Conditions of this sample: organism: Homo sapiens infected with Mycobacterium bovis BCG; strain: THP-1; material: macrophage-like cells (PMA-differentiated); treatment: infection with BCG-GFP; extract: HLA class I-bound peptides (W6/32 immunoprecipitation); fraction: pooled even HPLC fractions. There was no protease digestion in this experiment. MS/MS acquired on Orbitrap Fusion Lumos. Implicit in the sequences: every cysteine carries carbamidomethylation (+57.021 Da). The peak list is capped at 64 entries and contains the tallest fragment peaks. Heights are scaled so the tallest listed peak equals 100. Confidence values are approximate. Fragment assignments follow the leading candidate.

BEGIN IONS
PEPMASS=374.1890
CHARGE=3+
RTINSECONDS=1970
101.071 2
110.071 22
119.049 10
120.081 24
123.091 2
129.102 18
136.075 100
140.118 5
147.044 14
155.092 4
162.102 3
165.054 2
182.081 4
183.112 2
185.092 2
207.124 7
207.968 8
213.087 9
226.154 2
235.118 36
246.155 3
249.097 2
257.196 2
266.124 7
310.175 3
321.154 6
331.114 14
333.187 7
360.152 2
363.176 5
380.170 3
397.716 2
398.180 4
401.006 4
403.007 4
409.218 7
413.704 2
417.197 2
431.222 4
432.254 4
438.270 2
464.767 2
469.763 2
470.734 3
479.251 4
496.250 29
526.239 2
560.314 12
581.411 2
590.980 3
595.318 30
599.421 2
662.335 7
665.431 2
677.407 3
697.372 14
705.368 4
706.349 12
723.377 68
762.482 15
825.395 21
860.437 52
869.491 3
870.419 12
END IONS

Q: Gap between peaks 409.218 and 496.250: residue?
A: The gap is 87.032, which matches serine (S), residue mass 87.032.

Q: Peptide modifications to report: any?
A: No, there is none to report.

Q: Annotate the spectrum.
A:
* 101.071 = imm(Q)
* 110.071 = imm(H)
* 136.075 = imm(Y)
* 182.081 = y1
* 207.124 = internal PH-CO
* 235.118 = internal PH
* 266.124 = internal HQ
* 321.154 = y2-NH3
* 363.176 = internal PHQ
* 380.170 = b3-H2O
* 398.180 = b3
* 409.218 = y3
* 470.734 = y8-NH3++
* 479.251 = y8++
* 496.250 = y4
* 526.239 = b4
* 595.318 = y5
* 705.368 = y6-H2O
* 706.349 = y6-NH3
* 723.377 = y6
* 860.437 = y7

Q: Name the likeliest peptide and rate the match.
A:
  YPHQVSARY (prob. 99%)

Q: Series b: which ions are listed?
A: b3 and b4.

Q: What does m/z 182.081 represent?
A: m/z 182.081 is assigned as y1, that is, the last residue (Y), charge 1+.

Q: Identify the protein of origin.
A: WD repeat-containing protein 7 (WDR7, Q9Y4E6, Homo sapiens), residues 472 to 480.